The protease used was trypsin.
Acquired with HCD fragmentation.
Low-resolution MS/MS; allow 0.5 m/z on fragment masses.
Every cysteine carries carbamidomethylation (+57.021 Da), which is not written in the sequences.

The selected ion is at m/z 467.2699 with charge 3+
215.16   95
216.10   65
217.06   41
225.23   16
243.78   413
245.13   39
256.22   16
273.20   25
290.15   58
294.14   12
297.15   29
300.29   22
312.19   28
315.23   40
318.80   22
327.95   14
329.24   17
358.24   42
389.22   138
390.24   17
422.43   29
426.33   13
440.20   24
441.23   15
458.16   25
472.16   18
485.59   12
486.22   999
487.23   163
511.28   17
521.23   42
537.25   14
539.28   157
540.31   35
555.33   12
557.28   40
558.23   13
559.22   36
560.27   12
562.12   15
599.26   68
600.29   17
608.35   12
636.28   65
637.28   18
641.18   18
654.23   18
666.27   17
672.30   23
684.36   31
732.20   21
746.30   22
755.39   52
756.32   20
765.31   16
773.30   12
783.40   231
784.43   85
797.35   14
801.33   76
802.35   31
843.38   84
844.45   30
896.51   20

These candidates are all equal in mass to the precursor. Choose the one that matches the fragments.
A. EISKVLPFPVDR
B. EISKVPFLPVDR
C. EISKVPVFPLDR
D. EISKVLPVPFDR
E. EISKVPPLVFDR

B
Counting the matched b and y ions gives 10 for A, 16 for B, 10 for C, 7 for D and 10 for E.

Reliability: secure, 99%
Peaks accounted for: a2 = 215.16; y4++ = 243.78; y2 = 290.15; b3-H2O = 312.19; y3 = 389.22; y3 isotope = 390.24; y7++ = 422.43; b4-H2O = 440.20; b4 = 458.16; y4 = 486.22; y4 isotope = 487.23; b5-H2O = 539.28; b5 = 557.28; b5 isotope = 558.23; y5 = 599.26; y5 isotope = 600.29; y6 = 746.30; b7-H2O = 783.40; b7-H2O isotope = 784.43; b7 = 801.33; b7 isotope = 802.35; y7 = 843.38; y7 isotope = 844.45